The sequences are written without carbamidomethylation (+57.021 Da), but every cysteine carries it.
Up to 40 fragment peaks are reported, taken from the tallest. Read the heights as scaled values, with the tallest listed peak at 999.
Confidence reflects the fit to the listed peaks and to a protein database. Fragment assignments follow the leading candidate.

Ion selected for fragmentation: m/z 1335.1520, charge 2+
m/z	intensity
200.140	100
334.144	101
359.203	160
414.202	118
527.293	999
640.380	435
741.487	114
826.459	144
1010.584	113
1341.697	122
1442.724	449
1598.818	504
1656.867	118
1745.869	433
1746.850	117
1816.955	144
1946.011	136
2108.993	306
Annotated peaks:
527.293 y5
1598.818 y15
1442.724 y13
640.380 y6
1745.869 y16
2108.993 y19
359.203 y3
1816.955 y17
826.459 y7
1341.697 y12
414.202 b4
1010.584 y9
200.140 a2
Leading candidate: NIDAFYEAFGVTESDALWLPAPSR
P(correct): 99%
Modified residues: none
Theoretical neutral mass: 2668.2809 Da
Precursor mass error: +3.2 ppm
Share of listed intensity explained: 87%
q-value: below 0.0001
Residues the ladder does not order: N1-A4, Y6-E7, G10-V11, E13-D15, A16-L17, P20-A21, P22-R24

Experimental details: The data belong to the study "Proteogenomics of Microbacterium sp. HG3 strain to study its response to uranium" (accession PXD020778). Sample source (organism): Microbacterium sp. The sample: strain: HG3. Proteins were digested with trypsin. Note that the instrument was Q Exactive HF.